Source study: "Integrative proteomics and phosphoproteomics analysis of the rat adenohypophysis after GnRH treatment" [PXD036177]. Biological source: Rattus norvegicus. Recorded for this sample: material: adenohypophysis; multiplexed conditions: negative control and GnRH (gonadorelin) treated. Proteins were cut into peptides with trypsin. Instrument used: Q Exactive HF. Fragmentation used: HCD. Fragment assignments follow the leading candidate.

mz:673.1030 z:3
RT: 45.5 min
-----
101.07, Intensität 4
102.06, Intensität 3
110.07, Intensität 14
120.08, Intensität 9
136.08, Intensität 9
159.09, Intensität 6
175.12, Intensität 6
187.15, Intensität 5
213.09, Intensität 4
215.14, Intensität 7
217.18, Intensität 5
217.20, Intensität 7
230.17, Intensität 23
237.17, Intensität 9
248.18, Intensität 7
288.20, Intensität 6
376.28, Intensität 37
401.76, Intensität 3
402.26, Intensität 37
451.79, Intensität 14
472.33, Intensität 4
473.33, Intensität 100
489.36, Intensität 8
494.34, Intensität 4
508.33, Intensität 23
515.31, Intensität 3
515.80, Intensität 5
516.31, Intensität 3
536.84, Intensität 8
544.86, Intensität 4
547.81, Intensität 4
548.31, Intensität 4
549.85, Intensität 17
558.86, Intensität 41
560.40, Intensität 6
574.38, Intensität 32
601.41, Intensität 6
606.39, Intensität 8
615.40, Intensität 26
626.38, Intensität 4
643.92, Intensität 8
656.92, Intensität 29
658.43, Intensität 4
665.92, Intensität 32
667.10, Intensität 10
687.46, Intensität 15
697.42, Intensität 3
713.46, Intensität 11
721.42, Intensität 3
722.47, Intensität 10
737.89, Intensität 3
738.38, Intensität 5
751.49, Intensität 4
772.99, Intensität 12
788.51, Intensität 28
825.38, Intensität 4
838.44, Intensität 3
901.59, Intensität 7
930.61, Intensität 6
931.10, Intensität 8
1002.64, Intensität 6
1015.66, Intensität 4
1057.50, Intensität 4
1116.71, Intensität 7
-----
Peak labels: 376.28 y1, 473.33 y2, 237.17 y2++, 574.38 y3, 687.46 y4, 788.51 y5, 901.59 y6, 1002.64 y7, 402.26 b3++, 451.79 b4++, 1015.66 b5, 508.33 b5++, 1116.71 b6, 558.86 b6++, 615.40 b7++, 665.92 b8++, 722.47 b9++, 772.99 b10++, 549.85 b6-H2O++, 606.39 b7-H2O++, 656.92 b8-H2O++, 713.46 b9-H2O++, 667.10 prec-H2O+++, 187.15 int(LT-CO), 215.14 int(LT), 230.17 intact tag
Best candidate: [TMT6plex]-TK[TMT6plex]DVLTITLTPK[TMT6plex] (prob. 99%)
Mods: a TMT 6/10/11-plex tag on the N-terminus, a TMT 6/10/11-plex tag on K2 and a TMT 6/10/11-plex tag on K12; Formula: C84[13C]12H168N17[15N]3O25; Monoisotopic mass: 2016.2803 Da; Intensity explained: 73%; Observed mass: 2016.287 Da; Order not shown by the fragments: T1-D3